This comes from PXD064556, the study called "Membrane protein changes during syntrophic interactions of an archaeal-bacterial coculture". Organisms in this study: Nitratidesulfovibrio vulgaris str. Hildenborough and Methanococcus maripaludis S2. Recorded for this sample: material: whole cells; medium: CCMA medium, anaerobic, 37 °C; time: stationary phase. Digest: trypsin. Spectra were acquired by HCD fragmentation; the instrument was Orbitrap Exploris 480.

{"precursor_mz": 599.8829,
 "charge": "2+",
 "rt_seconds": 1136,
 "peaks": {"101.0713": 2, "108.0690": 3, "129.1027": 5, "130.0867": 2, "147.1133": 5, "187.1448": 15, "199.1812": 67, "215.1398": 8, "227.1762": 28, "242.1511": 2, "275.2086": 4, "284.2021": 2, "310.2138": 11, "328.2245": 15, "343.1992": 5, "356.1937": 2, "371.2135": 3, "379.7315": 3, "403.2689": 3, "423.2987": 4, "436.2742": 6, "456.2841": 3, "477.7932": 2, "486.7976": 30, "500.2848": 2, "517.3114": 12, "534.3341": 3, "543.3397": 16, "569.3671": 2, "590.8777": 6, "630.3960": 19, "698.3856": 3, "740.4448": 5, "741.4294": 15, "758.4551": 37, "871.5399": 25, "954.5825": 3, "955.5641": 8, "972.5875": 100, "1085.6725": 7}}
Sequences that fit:
1) IITIQLNQKK | 99%
Modified residues: none | Elemental formula: C54H99N15O15 | Mass error: +5.6 ppm | Intensity explained: 97% | Taxon: Nitratidesulfovibrio vulgaris | Observed mass: 1197.751 Da | Order not fixed by the main ion series: none
Annotation:
- 972.5875: y8
- 199.1812: a2
- 758.4551: y6
- 486.7976: y8^2
- 227.1762: b2
- 871.5399: y7
- 630.3960: y5
- 543.3397: y9^2
- 328.2245: b3
- 187.1448: int(IT-CO)
- 741.4294: y6-NH3
- 517.3114: y4
- 310.2138: b3-H2O
- 955.5641: y8-NH3
- 215.1398: int(IT)
- 1085.6725: y9
- 590.8777: parent-H2O^2
- 436.2742: y7^2
- 147.1133: y1
- 343.1992: int(TIQ)
- 129.1027: y1-H2O
- 423.2987: b4-H2O
- 275.2086: y2
- 379.7315: y6^2
- 371.2135: y6-NH3^2
- 403.2689: y3
- 534.3341: y9-H2O^2
- 456.2841: int(ITIQ)
- 954.5825: y8-H2O
- 242.1511: int(IQ)
- 356.1937: int(QLN)
- 130.0867: y1-NH3
- 101.0713: immonium Q
- 500.2848: y4-NH3
- 569.3671: b5
- 477.7932: y8-H2O^2